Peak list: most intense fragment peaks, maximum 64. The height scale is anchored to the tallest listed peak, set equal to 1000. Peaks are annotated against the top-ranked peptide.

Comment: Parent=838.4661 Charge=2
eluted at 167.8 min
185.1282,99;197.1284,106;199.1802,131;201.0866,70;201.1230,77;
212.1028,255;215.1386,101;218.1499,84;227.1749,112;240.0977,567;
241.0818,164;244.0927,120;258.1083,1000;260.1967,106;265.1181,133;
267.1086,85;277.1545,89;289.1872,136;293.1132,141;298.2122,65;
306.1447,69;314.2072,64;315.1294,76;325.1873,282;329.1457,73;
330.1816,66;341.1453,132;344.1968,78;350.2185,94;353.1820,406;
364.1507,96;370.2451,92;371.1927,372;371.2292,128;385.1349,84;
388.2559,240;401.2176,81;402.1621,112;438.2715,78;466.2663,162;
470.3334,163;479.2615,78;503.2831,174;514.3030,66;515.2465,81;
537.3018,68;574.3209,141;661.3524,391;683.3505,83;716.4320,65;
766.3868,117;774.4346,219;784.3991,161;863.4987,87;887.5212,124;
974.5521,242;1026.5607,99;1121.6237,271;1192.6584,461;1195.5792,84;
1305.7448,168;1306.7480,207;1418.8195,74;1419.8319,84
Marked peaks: y2+ (260.1967) | y3+ (388.2559) | y4+ (503.2831) | y5+ (574.3209) | y6+ (661.3524) | y7+ (774.4346) | y8+ (887.5212) | y9+ (974.5521) | y10+ (1121.6237) | y11+ (1192.6584) | y12+ (1305.7448) | y13+ (1418.8195) | b2+ (258.1083) | b3+ (371.1927) | y3-H2O+ (370.2451) | y3-NH3+ (371.2292) | y9-NH3++ (479.2615) | b2-H2O+ (240.0977) | b2-NH3+ (241.0818) | b3-H2O+ (353.1820) | b4-H2O+ (466.2663) | b5-H2O+ (537.3018) | int(IA) (185.1282) | int(II-CO) (199.1802) | int(SL) (201.1230) | int(II) (227.1749) | int(DQ) (244.0927) | int(IIA) (298.2122) | int(AFS) (306.1447) | int(SLL) (314.2072) | int(ADQ) (315.1294) | int(SADQ) (402.1621) | y12+ isotope (1306.7480) | y13+ isotope (1419.8319)
Match: EQIIAFSLLSADQLK
P(correct): 99%
Next best: none found
Modifications: none
Calculated monoisotopic mass: 1674.9192 Da
Explained intensity: 68%
Bond coverage: 12 of 14
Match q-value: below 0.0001
From protein: 2,3,4,5-tetrahydropyridine-2,6-dicarboxylate N-succinyltransferase (dapD, Q8KAA7)
Residues: 9-23
Protein's organism: Chlorobaculum tepidum
Measured neutral mass: 1674.918 Da
Residues whose order the peaks leave open: E1-Q2, L14-K15
Another precursor seems to contribute: IVHEGFTPNEAYEYFNTLVAAK, charge 3, m/z 838.42; its peaks: y2+ (218.1499) | y3+ (289.1872) | b3+ (350.2185) | b6+ (683.3505) | y7+ (716.4320) | b7+ (784.3991) | y8+ (863.4987) | y9+ (1026.5607) | b11+ (1195.5792)

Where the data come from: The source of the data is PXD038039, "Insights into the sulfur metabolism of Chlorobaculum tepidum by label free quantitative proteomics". The sample material stems from Chlorobaculum tepidum TLS. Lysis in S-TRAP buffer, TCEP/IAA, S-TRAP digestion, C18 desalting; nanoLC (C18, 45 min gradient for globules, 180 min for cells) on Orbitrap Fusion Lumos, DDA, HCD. Digestion: trypsin. Dissociation method: HCD.